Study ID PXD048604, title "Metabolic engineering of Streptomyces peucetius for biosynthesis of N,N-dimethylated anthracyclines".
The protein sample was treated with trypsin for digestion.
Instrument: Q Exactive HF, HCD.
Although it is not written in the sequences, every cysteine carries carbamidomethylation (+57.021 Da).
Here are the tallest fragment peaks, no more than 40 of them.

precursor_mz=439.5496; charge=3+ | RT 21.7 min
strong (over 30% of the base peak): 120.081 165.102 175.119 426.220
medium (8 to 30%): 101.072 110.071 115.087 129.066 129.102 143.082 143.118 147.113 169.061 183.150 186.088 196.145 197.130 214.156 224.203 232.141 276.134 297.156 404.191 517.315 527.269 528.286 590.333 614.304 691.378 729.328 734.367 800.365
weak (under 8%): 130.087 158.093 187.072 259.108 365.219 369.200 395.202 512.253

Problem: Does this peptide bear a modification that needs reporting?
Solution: No modifications to list.

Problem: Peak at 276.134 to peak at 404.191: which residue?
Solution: The gap amounts to 128.057; the matching residue is glutamine (Q) at residue mass 128.059.

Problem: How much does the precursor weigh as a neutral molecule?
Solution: First m/z − 1.00728, then × 3: 1315.627 Da.

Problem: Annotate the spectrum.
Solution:
175.119	y1
369.200	y3
426.220	y4
527.269	y5
614.304	y6
729.328	y7
800.365	y8
276.134	b2
404.191	b3
158.093	y1-NH3
512.253	y10-H2O 2+
259.108	b2-NH3
187.072	int(AD)
101.072	Imm-Q
110.071	Imm-H
120.081	Imm-F

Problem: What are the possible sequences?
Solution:
1. FQQIADSTGGHR [confident, 99%]

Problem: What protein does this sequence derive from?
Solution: M28 family metallopeptidase (OGH68_17675, A0ABY6IKY1), residues 58 to 69.

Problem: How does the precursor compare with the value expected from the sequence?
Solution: Using the theoretical m/z of 439.5496, one obtains an error of 0.0 ppm.

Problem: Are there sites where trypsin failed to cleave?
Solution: No, none.